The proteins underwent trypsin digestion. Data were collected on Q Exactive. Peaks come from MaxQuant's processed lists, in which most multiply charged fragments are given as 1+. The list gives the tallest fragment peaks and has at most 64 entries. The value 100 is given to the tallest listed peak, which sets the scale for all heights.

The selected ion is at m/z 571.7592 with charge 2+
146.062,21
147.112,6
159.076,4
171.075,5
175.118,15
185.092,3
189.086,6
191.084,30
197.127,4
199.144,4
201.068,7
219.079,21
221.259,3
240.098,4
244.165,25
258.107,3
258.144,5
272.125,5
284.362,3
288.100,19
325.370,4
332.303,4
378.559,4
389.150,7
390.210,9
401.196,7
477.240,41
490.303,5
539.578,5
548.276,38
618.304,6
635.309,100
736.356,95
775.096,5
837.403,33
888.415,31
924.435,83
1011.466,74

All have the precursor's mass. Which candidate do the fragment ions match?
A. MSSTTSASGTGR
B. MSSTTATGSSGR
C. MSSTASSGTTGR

A (MSSTTSASGTGR). b and y ions matched in the spectrum: 10 for A, 7 for B and 6 for C.

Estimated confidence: almost certain, 99%
Peak assignments: [(159.076, "internal SA"), (171.075, "internal ST-H2O"), (175.118, "y1"), (189.086, "internal ST"), (191.084, "a2"), (201.068, "b2-H2O"), (219.079, "b2"), (288.100, "b3-H2O"), (389.150, "b4-H2O"), (390.210, "y4"), (477.240, "y5"), (548.276, "y6"), (635.309, "y7"), (736.356, "y8"), (837.403, "y9"), (924.435, "y10"), (1011.466, "y11")]